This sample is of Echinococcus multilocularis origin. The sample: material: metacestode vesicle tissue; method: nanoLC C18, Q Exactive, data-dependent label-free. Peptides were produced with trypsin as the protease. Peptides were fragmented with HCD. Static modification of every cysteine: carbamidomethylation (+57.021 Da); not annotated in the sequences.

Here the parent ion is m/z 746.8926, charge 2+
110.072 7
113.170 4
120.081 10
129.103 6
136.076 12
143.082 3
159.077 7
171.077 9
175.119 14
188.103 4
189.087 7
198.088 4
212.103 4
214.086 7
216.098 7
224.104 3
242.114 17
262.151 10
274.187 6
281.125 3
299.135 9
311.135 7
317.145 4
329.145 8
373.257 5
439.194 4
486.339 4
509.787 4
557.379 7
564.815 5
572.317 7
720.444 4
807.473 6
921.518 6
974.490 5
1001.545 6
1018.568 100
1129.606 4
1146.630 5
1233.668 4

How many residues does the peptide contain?
14 residues.

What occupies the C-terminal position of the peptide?
That is arginine (R).

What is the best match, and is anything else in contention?
ASTSQPNSYALVVR (99%)

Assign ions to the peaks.
175.119 = y1, 274.187 = y2, 373.257 = y3, 486.339 = y4, 557.379 = y5, 720.444 = y6, 807.473 = y7, 921.518 = y8, 1018.568 = y9, 509.787 = y9^2, 1146.630 = y10, 1233.668 = y11, 159.077 = b2, 1001.545 = y9-17, 1129.606 = y10-17, 564.815 = y10-18^2, 242.114 = b3-18, 329.145 = b4-18, 171.077 = internal ST-18, 188.103 = internal SQ-28, 189.087 = internal ST, 198.088 = internal SQ-18, 212.103 = internal PN, 216.098 = internal SQ, 281.125 = internal PNS-18, 299.135 = internal PNS, 317.145 = internal TSQ, 136.076 = Y immonium

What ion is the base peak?
You are looking at y9 at m/z 1018.568, which corresponds to the last 9 residues (PNSYALVVR), charge 1+.